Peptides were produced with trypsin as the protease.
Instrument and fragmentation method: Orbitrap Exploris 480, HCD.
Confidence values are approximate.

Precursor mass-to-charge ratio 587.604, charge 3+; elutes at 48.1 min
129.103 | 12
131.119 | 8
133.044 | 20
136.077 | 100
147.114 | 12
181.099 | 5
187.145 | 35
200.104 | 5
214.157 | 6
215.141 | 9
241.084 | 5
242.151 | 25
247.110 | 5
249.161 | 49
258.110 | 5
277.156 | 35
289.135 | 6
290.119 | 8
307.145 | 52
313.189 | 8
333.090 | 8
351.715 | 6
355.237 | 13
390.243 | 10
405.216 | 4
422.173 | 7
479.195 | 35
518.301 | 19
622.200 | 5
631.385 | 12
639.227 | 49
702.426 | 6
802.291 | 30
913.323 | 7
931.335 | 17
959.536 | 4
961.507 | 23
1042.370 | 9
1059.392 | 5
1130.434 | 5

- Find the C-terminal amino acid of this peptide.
  Residue: lysine (K).

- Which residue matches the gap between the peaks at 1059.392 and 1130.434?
  Delta = 71.042; match: alanine (A) (residue mass 71.037).

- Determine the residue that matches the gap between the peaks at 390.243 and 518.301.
  Delta = 128.058; match: glutamine (Q) (residue mass 128.059).

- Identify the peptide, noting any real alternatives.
  YILQLAQEYC[Carbamidomethyl]GDC[Carbamidomethyl]K
Reliability: secure
Alternative assignments: n/a

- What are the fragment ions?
  y1-H2O: 129.103
immonium C(cam): 133.044
immonium Y: 136.077
y1: 147.114
int. AQ: 200.104
int. LQ-CO: 214.157
int. LQ: 242.151
a2: 249.161
int. QE: 258.110
b2: 277.156
y2-H2O: 289.135
y2-NH3: 290.119
y2: 307.145
int. QLA: 313.189
int. C[Carbamidomethyl]GD: 333.090
int. ILQ: 355.237
b3: 390.243
y3: 422.173
y4: 479.195
b4: 518.301
y5-NH3: 622.200
b5: 631.385
y5: 639.227
b6: 702.426
y6: 802.291
y7-H2O: 913.323
y7: 931.335
y8-NH3: 1042.370
y8: 1059.392
y9: 1130.434

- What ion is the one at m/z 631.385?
  The ion observed at m/z 631.385 is b5. It represents the first 5 residues (YILQL), charge 1+.

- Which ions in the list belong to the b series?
  b2, b3, b4, b5 and b6.